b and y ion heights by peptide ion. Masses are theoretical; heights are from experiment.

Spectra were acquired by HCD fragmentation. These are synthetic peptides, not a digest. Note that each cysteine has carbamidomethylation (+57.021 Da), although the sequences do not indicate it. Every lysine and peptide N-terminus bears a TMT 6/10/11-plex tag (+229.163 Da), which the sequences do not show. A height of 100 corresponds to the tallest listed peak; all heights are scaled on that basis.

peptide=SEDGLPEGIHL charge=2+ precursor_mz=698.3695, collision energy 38
269.161 100 <y2>
317.202 4 <b1>
382.245 2 <y3>
439.266 7 <y4>
446.245 10 <b2>
561.272 35 <b3>
568.309 1 <y5>
618.293 29 <b4>
632.822 7 <b10^2>
665.362 12 <y6>
731.377 100 <b5>
828.430 3 <b6>
835.467 2 <y8>
957.473 15 <b7>
1014.494 62 <b8>
1127.578 27 <b9>

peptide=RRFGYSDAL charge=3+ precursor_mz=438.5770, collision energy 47
132.102 100 <y1>
193.639 3 <b1^2>
203.139 7 <y2>
271.690 11 <b2^2>
345.224 6 <b3^2>
373.735 19 <b4^2>
386.271 12 <b1>
455.266 15 <b5^2>
498.782 27 <b6^2>
542.372 2 <b2>
556.296 18 <b7^2>
746.462 2 <b4>

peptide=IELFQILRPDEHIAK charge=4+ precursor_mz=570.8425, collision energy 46
343.254 19 <b1>
349.232 2 <y4^2>
376.276 37 <y1>
447.313 100 <y2>
472.297 46 <b2>
519.793 1 <y7^2>
560.397 25 <y3>
585.381 33 <b3>
621.892 8 <b8^2>
654.385 2 <y9^2>
670.419 1 <b9^2>
697.456 2 <y4>
710.927 1 <y10^2>
727.932 69 <b10^2>
732.449 15 <b4>
774.957 1 <y11^2>
792.453 14 <b11^2>
826.498 2 <y5>
848.491 1 <y12^2>
860.508 16 <b5>
860.983 2 <b12^2>
973.592 6 <b6>
1038.578 2 <y7>
1086.676 4 <b7>

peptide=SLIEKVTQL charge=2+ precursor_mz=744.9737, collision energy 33
260.160 5 <y2>
317.202 29 <b1>
361.208 6 <y3>
430.286 31 <b2>
515.339 40 <b5^2>
543.370 24 <b3>
564.873 69 <b6^2>
615.397 69 <b7^2>
672.413 24 <b4>
679.426 100 <b8^2>
817.534 20 <y5>
946.577 17 <y6>
1029.671 3 <b5>
1059.661 14 <y7>
1128.739 6 <b6>
1172.745 10 <y8>
1229.787 2 <b7>

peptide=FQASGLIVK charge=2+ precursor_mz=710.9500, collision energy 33
376.276 100 <y1>
377.239 72 <b1>
475.344 61 <y2>
505.297 68 <b2>
576.334 41 <b3>
588.428 47 <y3>
663.366 25 <b4>
720.388 28 <b5>
758.534 40 <y5>
833.472 74 <b6>
845.566 64 <y6>
916.603 45 <y7>
946.556 88 <b7>
1044.661 44 <y8>
1045.624 77 <b8>

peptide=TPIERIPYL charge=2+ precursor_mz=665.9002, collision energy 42
132.102 3 <y1>
295.165 31 <y2>
331.218 100 <b1>
392.218 32 <y3>
413.753 69 <b5^2>
428.271 2 <b2>
452.269 2 <y7^2>
470.295 5 <b6^2>
505.302 4 <y4>
518.821 3 <b7^2>
541.355 43 <b3>
600.353 5 <b8^2>
661.403 17 <y5>
670.397 29 <b4>
790.446 6 <y6>
826.498 2 <b5>
903.530 5 <y7>
1000.583 41 <y8>

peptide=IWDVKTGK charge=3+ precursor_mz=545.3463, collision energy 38
343.254 32 <b1>
376.276 10 <y1>
433.297 14 <y2>
446.305 11 <y4^2>
495.839 100 <y5^2>
529.334 7 <b2>
534.345 20 <y3>
550.847 9 <b5^2>
553.353 15 <y6^2>
601.371 4 <b6^2>
629.882 3 <b7^2>
644.361 51 <b3>
646.392 61 <y7^2>
743.429 5 <b4>
891.603 2 <y4>
1105.698 1 <y6>

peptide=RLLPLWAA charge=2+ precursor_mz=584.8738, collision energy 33
161.092 14 <y2>
347.171 8 <y3>
355.250 8 <b4^2>
386.271 3 <b1>
411.792 32 <b5^2>
499.355 4 <b2>
504.831 100 <b6^2>
540.350 83 <b7^2>
557.308 7 <y5>
612.439 12 <b3>
822.576 40 <b5>
1008.656 11 <b6>

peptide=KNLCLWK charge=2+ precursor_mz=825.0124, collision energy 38
376.276 100 <y1>
487.797 34 <b4^2>
544.339 18 <b5^2>
562.355 53 <y2>
587.428 50 <b1>
675.439 19 <y3>
701.471 40 <b2>
814.555 28 <b3>
835.470 22 <y4>
948.554 12 <y5>
974.586 40 <b4>
1062.597 25 <y6>
1087.670 27 <b5>
1273.749 9 <b6>

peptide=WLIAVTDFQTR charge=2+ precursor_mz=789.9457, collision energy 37
175.119 26 <y1>
276.167 5 <y2>
404.225 4 <y3>
416.250 72 <b1>
529.334 60 <b2>
551.294 100 <y4>
642.418 38 <b3>
666.321 5 <y5>
713.455 43 <b4>
767.368 8 <y6>
812.523 19 <b5>
866.437 11 <y7>
913.571 6 <b6>
937.474 29 <y8>
1028.598 27 <b7>
1050.558 28 <y9>
1163.642 28 <y10>
1175.666 3 <b8>
1303.725 1 <b9>
1404.772 3 <b10>

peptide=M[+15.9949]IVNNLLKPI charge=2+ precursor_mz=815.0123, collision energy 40
229.155 35 <y2>
377.206 68 <b1>
490.290 26 <b2>
570.371 28 <y8^2>
586.413 100 <y3>
589.358 14 <b3>
626.913 3 <y9^2>
699.497 38 <y4>
700.939 34 <b8^2>
703.401 7 <b4>
817.444 23 <b5>
926.624 11 <y6>
930.528 13 <b6>
1040.667 20 <y7>
1043.612 10 <b7>
1139.735 14 <y8>
1252.819 8 <y9>

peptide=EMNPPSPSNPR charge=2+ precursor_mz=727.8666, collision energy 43
175.119 22 <y1>
272.172 39 <y2>
359.213 89 <b1>
386.215 5 <y3>
426.222 2 <y8^2>
483.244 3 <y9^2>
490.253 50 <b2>
570.299 19 <y5>
604.296 100 <b3>
657.331 6 <y6>
701.349 12 <b4>
754.384 23 <y7>
851.437 68 <y8>
885.434 11 <b6>
965.480 10 <y9>
1096.520 16 <y10>